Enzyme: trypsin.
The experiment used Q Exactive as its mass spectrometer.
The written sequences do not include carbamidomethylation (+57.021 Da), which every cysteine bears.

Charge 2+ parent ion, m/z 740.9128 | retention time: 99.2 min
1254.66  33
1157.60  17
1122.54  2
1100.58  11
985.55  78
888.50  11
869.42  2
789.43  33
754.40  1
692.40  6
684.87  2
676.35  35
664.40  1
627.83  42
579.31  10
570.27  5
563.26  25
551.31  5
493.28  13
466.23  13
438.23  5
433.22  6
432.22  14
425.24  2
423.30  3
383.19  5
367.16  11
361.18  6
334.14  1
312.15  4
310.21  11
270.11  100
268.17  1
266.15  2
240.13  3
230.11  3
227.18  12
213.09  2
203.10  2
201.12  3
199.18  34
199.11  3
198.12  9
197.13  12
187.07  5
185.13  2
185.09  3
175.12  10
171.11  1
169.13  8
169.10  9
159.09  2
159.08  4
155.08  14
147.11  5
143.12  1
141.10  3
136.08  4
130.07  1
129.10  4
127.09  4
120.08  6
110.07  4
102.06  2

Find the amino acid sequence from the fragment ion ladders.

Given a precursor m/z of 740.9128 and a charge of 2+, the neutral mass equals 1479.811 Da.

y series | from C-terminus | start H2O + H+ (19.018):
y1 175.12: +156.10 = R
y ion 361.18: +186.06 = a gap, perhaps W, or A + D, or E + G
y ion 432.22: +71.04 = A
y ion 563.26: +131.04 = M
y ion 676.35: +113.09 = L/I
y ion 789.43: +113.08 = L/I
y ion 888.50: +99.07 = V
y ion 985.55: +97.05 = P
y ion 1100.58: +115.03 = D
y ion 1157.60: +57.02 = G
y ion 1254.66: +97.06 = P
Whole peptide (MH+) minus the last y ion: 226.16 = perhaps L/I + L/I

b series read N-terminus first; origin at a proton (1.007):
b2 227.18: +226.17 = perhaps L/I + L/I
b ion 692.40: +465.22 = a gap of unknown composition

Sequence with mass gaps: {226.17}PGDPVLLMA{186.06}R. Mass does not tell L from I, so L stands for either.

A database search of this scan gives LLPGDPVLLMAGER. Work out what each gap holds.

226.17: LL, 226.168 by calculation
186.06: GE, 186.064 by calculation
The peptide's calculated mass is 1479.812 Da.

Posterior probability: 0.99
Assignments: 175.12 y1 | 361.18 y3 | 432.22 y4 | 563.26 y5 | 676.35 y6 | 789.43 y7 | 888.50 y8 | 985.55 y9 | 493.28 y9++ | 1100.58 y10 | 1157.60 y11 | 1254.66 y12 | 627.83 y12++ | 227.18 b2 | 692.40 b7 | 199.18 a2 | 127.09 int(PG-CO) | 155.08 int(PG) | 159.08 int(GE-CO) | 169.13 int(PV-CO) | 185.09 int(DP-CO) | 187.07 int(GE) | 197.13 int(PV) | 213.09 int(DP) | 268.17 int(LPG) | 270.11 int(PGD) | 310.21 int(PVL) | 312.15 int(DPV) | 367.16 int(PGDP) | 383.19 int(LPGD) | 423.30 int(PVLL) | 425.24 int(DPVL) | 466.23 int(PGDPV) | 579.31 int(PGDPVL) | 102.06 immonium E